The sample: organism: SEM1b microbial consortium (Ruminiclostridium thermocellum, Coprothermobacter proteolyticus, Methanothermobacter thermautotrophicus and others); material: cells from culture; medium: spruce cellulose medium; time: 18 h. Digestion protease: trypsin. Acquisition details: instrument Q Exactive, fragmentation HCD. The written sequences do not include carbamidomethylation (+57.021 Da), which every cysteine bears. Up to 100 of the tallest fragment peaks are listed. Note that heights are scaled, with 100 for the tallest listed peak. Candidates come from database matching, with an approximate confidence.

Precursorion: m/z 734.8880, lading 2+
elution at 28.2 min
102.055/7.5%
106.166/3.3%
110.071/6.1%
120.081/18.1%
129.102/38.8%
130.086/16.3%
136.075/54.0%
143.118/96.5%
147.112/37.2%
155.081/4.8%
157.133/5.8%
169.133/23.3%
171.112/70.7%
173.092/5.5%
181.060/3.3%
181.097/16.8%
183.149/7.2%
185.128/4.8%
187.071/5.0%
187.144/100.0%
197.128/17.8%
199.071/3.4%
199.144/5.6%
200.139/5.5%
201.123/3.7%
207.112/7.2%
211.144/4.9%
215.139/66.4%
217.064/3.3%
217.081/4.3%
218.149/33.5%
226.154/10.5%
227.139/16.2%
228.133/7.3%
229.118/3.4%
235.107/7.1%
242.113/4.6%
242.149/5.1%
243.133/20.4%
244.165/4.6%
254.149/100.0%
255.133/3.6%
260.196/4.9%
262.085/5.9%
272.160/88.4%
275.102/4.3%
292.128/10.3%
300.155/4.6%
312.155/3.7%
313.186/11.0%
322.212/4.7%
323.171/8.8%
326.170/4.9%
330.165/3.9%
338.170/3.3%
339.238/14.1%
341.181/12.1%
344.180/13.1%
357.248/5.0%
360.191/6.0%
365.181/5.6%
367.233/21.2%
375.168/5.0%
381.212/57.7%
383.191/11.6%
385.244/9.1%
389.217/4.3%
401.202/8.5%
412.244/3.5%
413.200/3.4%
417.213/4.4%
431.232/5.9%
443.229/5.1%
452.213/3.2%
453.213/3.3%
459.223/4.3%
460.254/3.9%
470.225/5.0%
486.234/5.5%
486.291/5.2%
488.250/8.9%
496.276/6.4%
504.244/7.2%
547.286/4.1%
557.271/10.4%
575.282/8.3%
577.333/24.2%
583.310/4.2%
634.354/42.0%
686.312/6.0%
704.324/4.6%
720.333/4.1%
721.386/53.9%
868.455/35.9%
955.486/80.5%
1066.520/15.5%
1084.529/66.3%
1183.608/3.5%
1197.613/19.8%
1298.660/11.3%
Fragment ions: y1 (147.112) | y2 (218.149) | y3 (381.212) | y5 (577.333) | y6 (634.354) | y7 (721.386) | y8 (868.455) | y9 (955.486) | y10 (1084.529) | y11 (1197.613) | y12 (1298.660) | b2 (171.112) | b3 (272.160) | b4 (385.244) | y1-H2O (129.102) | y1-NH3 (130.086) | y2-H2O (200.139) | y2-NH3 (201.123) | y10-H2O (1066.520) | b3-H2O (254.149) | b4-H2O (367.233) | b5-H2O (496.276) | b6-H2O (583.310) | a2 (143.118) | a3 (244.165) | a4 (357.248) | int GP (155.081) | int PV-CO (169.133) | int IT-CO (187.144) | int PV (197.128) | int ES-H2O (199.071) | int SF-CO (207.112) | int IT (215.139) | int ES (217.081) | int SF (235.107) | int SGP (242.113) | int LE (243.133) | int FSG (292.128) | int LES-H2O (312.155) | int TLE-H2O (326.170) | int LES (330.165) | int SGPV (341.181) | int TLE (344.180) | int PVY (360.191) | int GPVY (417.213) | immonium E (102.055) | immonium F (120.081) | immonium Y (136.075)
Putative peptide: GITLESFSGPVYAK [99%]
Elemental formula: C68H105N15O21
Matched intensity: 81%
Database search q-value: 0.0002
Source protein: Probable D-serine dehydratase (dsdA, B5Y6G7)
Residues: 82-95
Taxon: Coprothermobacter proteolyticus
Measured neutral mass: 1467.761 Da
Order not shown by the fragments: G1-I2, P10-V11